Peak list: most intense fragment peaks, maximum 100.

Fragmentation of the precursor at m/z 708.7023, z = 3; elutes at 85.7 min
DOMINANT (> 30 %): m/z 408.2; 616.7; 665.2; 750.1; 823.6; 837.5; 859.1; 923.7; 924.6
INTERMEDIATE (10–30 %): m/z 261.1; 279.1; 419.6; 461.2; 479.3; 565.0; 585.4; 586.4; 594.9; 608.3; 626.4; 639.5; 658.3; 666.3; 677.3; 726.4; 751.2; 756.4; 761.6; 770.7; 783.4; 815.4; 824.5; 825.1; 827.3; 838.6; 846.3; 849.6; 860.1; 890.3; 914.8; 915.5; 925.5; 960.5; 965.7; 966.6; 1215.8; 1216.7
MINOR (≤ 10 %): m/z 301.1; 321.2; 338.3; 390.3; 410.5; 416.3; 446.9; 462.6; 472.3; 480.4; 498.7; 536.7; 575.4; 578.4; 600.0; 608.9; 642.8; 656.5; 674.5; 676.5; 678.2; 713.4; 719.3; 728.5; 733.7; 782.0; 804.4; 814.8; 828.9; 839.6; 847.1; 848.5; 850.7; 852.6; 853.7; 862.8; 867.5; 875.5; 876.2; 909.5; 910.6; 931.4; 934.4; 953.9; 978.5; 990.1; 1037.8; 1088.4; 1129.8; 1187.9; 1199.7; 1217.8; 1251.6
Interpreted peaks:
ion	m/z
y16++	923.7
y15++	859.1
y7	837.5
y14++	823.6
y13++	750.1
b3	408.2
y5	585.4
b17-H2O++	966.6
b4	479.3
y10++ or b5-H2O	608.3
b5	626.4
y7 M+1	838.6
y8	965.7
y10	1215.8
b2	279.1
b13++	770.7
b2-H2O	261.1
y9++	565.0
y10 M+1	1216.7
b4-H2O	461.2
y5 M+1	586.4
b15++	862.8
b8	909.5
b6	713.4
b4 M+1	480.4
y4	472.3
b9-H2O	978.5
Candidate peptides:
* (fo)-LHEAFSPVSYQHDLALLR: 0.75
Measured neutral mass: 2123.085 Da

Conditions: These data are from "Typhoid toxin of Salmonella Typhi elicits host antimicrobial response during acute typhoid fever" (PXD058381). The sample derives from Homo sapiens. Conditions of this sample: material: blood plasma, immunodepleted of 14 abundant proteins. Digestion enzyme: trypsin. Data were collected with CID fragmentation on LTQ Orbitrap Elite. Fragment tolerance: 0.5 m/z.